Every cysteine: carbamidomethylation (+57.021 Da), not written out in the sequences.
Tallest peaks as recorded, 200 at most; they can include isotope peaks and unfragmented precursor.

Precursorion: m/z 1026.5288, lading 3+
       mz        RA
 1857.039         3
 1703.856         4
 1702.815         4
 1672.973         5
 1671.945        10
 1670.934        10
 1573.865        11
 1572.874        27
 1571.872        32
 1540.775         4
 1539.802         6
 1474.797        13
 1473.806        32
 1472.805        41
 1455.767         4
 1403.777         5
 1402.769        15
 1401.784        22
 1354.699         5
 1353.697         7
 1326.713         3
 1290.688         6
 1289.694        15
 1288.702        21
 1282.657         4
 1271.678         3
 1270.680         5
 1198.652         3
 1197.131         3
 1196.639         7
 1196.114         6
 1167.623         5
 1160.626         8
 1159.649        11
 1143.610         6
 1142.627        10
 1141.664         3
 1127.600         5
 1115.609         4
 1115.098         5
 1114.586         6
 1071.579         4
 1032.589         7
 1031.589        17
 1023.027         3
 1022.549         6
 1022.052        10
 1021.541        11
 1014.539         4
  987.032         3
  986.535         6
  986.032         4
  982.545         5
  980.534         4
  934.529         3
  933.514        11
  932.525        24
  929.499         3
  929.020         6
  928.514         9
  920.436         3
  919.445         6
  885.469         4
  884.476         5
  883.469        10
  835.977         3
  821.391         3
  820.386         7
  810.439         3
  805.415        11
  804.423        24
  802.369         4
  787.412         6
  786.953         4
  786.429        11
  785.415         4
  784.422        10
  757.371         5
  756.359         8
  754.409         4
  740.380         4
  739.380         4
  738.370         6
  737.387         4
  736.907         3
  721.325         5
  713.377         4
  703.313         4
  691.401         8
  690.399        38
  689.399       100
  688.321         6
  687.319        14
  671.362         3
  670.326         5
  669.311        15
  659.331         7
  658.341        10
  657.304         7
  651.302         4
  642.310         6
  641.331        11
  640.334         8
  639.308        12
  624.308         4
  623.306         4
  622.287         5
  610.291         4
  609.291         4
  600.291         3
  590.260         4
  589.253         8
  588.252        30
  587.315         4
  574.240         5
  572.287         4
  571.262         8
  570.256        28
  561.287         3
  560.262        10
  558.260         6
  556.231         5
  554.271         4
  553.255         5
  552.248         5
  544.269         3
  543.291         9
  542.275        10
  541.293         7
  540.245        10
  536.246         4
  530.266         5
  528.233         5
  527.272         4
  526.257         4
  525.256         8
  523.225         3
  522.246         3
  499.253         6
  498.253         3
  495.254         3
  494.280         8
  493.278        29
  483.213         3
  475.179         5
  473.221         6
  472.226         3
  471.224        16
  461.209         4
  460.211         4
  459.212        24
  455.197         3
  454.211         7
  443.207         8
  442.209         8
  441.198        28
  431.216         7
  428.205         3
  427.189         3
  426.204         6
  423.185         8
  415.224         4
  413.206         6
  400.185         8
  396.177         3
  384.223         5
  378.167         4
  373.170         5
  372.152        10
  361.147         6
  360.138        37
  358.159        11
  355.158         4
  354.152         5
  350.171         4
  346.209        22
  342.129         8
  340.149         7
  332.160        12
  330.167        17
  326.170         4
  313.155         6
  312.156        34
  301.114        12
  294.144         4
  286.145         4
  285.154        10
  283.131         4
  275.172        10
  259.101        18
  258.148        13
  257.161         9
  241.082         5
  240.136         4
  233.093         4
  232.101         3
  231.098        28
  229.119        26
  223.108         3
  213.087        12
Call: DLTEEVYSVADGQVVALEQVKDPVFAQK (confidence 99%)
Mods: none
Chemical formula: C137H217N33O47
Calculated mass: 3076.5605 Da
Mass error: +1.3 ppm
Share of listed intensity explained: 60%
Backbone bonds with an ion: 22 of 27
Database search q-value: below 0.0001
Protein match: PTS system glucose-specific EIICBA component (exp5, P35595)
Location: 575-602
Order not fixed by the main ion series: D1-L2, S8-V9, G12-Q13, P23-V24, Q27-K28
Peak identities: internal DP at 213.087; b2 at 229.119; internal TE at 231.098; internal TE M+1 at 232.101; y2-H2O at 257.161; y2-NH3 at 258.148; y2 at 275.172; internal GQV at 285.154; internal DGQ at 301.114; b3-H2O at 312.156; b3 at 330.167; internal VYS-H2O at 332.160; internal EEV-H2O at 340.149; internal TEE-H2O at 342.129; y3 at 346.209; internal VYS at 350.171; internal EEV at 358.159; internal TEE at 360.138; internal ADGQ at 372.152; internal SVAD at 373.170; internal GQVV at 384.223; internal DGQV at 400.185; a4 at 431.216; b4-H2O at 441.198; b4 at 459.212; internal LTEE at 473.221; y4 at 493.278; y4 M+1 at 494.280; internal PVFAQ at 543.291; b5 at 588.252; b5 M+1 at 589.253; b5 M+2 at 590.260; b6-H2O at 669.311; b6 at 687.319; b6 M+1 at 688.321; y6 at 689.399; y6 M+1 at 690.399; y6 M+2 at 691.401; y13++ at 736.907; y14++ at 786.429; y7-NH3 at 787.412; y7 at 804.423; y15++ at 835.977; y17++ at 928.514; y17++ M+1 at 929.020; y8 at 932.525; y18++ at 986.032; y18++ M+1 at 986.535; y18++ M+2 at 987.032; y19++ at 1021.541; y9 at 1031.589; y9 M+1 at 1032.589; y21++ at 1114.586; y21++ M+1 at 1115.098; y10-NH3 at 1142.627; y10 at 1159.649; y22++ at 1196.114; y11-H2O at 1270.680; y11-H2O M+1 at 1271.678; y11 at 1288.702; y11 M+1 at 1289.694; y11 M+2 at 1290.688; y12 at 1401.784; y13-NH3 at 1455.767; y13 at 1472.805; y13 M+1 at 1473.806; y13 M+2 at 1474.797; y14 at 1571.872; y14 M+1 at 1572.874; y14 M+2 at 1573.865; y15 at 1670.934; y15 M+1 at 1671.945

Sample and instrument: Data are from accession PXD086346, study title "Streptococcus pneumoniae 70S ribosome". The sample is from Streptococcus pneumoniae TIGR4. The sample: strain: TIGR4; material: purified 70S ribosome; genotype: wild type; extract: in-gel trypsin digest, three gel slices. Protease used: trypsin. Data were collected on Q Exactive HF.